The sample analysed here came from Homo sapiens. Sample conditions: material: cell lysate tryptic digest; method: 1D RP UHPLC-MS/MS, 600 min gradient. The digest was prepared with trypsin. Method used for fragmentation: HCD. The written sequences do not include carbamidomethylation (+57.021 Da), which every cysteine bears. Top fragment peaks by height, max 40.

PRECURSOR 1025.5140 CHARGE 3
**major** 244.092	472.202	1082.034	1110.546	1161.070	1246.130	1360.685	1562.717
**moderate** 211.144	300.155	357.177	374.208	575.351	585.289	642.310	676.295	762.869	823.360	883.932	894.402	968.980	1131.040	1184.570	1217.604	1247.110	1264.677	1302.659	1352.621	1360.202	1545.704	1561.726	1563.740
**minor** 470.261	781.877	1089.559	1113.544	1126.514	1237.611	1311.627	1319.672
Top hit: [Acetyl]-EALDLGITGPEGIEISRPEELEAEATHR
Assignment confidence: 0.90
Mass error: -0.1 ppm | Backbone bonds with an ion: 11 of 27 | From protein: Dihydropyrimidinase-related protein 5 (DPYSL5, Q9BPU6) | Taxon: Homo sapiens | Observed mass: 3073.520 Da | Order taken from the database: E1-L3, P10-E11, G12-I13, E14-I15, S16-P18, E19-R28
Peak annotations:
y_10: 1184.57
y_13++: 762.87
y_15++: 883.93
y_17++: 968.98
y_19++: 1082.03
y_20++: 1110.55
y_21++: 1161.07
y_22++: 1217.60
y_23++: 1246.13
y_24++: 1302.66
y_25++: 1360.20
y_23-NH3++: 1237.61
int(ALD): 300.16